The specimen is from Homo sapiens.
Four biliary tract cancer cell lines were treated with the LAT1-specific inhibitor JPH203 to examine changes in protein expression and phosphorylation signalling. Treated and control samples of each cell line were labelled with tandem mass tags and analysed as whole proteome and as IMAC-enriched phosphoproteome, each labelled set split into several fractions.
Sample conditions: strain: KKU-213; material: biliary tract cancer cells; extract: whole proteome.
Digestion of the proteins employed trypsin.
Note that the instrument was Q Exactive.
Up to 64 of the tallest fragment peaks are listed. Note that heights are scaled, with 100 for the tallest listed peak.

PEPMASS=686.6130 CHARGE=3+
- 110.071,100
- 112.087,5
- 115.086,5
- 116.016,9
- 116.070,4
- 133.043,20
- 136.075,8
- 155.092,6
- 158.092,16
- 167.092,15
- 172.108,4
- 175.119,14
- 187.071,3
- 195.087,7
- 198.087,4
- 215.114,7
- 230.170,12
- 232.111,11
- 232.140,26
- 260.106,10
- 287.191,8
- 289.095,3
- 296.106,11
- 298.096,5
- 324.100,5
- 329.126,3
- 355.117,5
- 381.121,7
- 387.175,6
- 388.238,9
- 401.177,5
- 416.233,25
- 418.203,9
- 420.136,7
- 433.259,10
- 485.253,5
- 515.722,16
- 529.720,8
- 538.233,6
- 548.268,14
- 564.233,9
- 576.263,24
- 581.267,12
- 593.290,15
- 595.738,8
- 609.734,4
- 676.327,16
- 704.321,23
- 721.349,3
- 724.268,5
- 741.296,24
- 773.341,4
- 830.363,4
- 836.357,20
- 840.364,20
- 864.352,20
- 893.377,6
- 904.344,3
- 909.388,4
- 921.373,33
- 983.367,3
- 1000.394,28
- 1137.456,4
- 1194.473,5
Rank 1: [+229.1629]-GEC[+57.0215]QC[+57.0215]GHC[+57.0215]VC[+57.0215]YGEGR, very high
Modifications: a TMT 6/10/11-plex tag on the N-terminus, carbamidomethylation on C3, carbamidomethylation on C5, carbamidomethylation on C8 and carbamidomethylation on C10; Matched intensity: 84%; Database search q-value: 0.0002; Source protein: Integrin beta-4 (ITGB4, P16144); Position in protein: 516-530; Taxon: Homo sapiens; Residues whose order the peaks leave open: G12-E13
Fragment matches: y1 175.119, y2 232.140, y4 418.203, y5 581.267, y6 741.296, y7 840.364, y8 1000.394, y9 1137.456, y10 1194.473, b1 287.191, b2 416.233, b3 576.263, b4 704.321, b5 864.352, b6 921.373, b7++ 529.720, b8++ 609.734, y1-NH3 158.092, y2-NH3 215.114, y4-NH3 401.177, y6-NH3 724.268, y8-NH3 983.367, b6-NH3 904.344, a2 388.238, a3 548.268, a4 676.327, a5 836.357, a6 893.377, internal-GH-CO 167.092, internal-GE 187.071, internal-GH 195.087, internal-C[+57.0215]V-CO 232.111, internal-C[+57.0215]V 260.106, internal-C[+57.0215]Q 289.095, internal-C[+57.0215]Y-CO 296.106, internal-HC[+57.0215] 298.096, internal-C[+57.0215]Y 324.100, internal-C[+57.0215]GH 355.117, internal-C[+57.0215]YG 381.121, internal-C[+57.0215]VC[+57.0215] 420.136, imm H 110.071, imm R-NH3 112.087, imm C(cam) 133.043, imm Y 136.075, cleaved tag 230.170